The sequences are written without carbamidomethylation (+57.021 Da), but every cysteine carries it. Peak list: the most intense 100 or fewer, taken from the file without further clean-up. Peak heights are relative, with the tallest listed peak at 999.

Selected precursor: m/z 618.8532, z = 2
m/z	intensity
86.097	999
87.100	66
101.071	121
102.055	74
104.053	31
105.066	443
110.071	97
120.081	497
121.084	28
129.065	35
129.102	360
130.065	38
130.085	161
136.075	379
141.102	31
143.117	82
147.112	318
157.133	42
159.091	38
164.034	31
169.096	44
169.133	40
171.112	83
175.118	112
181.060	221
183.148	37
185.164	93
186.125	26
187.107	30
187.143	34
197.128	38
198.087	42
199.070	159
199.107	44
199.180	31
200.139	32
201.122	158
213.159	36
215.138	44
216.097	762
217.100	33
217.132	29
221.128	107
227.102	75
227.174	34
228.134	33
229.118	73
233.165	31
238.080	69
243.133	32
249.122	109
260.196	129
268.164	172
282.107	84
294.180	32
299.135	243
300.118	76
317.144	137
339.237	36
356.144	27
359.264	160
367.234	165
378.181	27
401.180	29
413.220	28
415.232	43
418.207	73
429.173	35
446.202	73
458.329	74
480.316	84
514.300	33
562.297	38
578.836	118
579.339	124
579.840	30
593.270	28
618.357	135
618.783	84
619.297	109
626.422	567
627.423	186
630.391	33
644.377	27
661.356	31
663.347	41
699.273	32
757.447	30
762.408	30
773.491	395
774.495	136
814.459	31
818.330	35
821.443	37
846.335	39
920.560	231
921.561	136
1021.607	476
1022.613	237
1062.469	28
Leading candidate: SQTFFPAVVLK, near certain
Theoretical neutral mass: 1235.6914 Da | Precursor error: +0.4 ppm | Explained intensity: 67% | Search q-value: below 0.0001 | From protein: ATP-dependent RNA helicase (100122509, A0A7M7H922) | Neutral mass: 1235.692 Da | Residues whose order the peaks leave open: S1-Q2, P6-A7
Fragment matches: 86.097 imm. L/I, 87.100 imm. L/I iso1, 101.071 imm. Q, 120.081 imm. F, 121.084 imm. F iso1, 129.102 y1-H2O, 130.085 y1-NH3, 141.102 internal PA-CO, 143.117 internal AV-CO, 147.112 y1, 169.096 internal PA, 171.112 internal AV, 185.164 internal VL-CO, 198.087 b2-H2O, 199.070 b2-NH3, 213.159 internal VL, 216.097 b2, 217.100 b2 iso1, 221.128 internal TF-CO, 249.122 internal TF, 260.196 y2, 268.164 internal PAV, 299.135 b3-H2O, 300.118 b3-NH3, 317.144 b3, 359.264 y3, 367.234 internal PAVV, 415.232 internal FPAV, 446.202 b4-H2O, 458.329 y4, 480.316 internal PAVVL, 593.270 b5-H2O, 626.422 y6, 627.423 y6 iso1, 773.491 y7, 774.495 y7 iso1, 920.560 y8, 921.561 y8 iso1, 1021.607 y9, 1022.613 y9 iso1

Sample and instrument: The specimen is from Nasonia vitripennis. Protein cleavage by trypsin. The instrument was Q Exactive HF.